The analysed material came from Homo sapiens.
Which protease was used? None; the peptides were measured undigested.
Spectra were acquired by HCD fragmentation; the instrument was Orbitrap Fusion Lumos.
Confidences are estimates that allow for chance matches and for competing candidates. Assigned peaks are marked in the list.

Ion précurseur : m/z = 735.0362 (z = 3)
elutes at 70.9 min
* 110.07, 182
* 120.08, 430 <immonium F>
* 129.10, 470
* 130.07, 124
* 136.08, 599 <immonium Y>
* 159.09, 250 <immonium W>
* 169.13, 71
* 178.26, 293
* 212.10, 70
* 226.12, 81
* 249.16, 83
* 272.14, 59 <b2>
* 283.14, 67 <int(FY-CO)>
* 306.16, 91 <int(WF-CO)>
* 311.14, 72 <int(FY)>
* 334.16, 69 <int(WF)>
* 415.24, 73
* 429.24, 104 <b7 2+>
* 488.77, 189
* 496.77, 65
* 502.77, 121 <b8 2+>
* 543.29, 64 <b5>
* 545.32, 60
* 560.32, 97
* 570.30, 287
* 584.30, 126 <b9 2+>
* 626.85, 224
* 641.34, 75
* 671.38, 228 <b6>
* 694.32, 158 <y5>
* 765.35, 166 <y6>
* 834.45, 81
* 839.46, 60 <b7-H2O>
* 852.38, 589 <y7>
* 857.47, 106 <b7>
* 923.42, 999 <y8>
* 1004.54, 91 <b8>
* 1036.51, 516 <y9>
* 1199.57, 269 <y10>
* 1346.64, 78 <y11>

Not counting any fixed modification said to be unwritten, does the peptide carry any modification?
Negative.

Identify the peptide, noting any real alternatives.
DRITGKWFYIASAFRNEE (0.99)

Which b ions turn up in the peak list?
b2, b5, b6, b7, b8 and b9.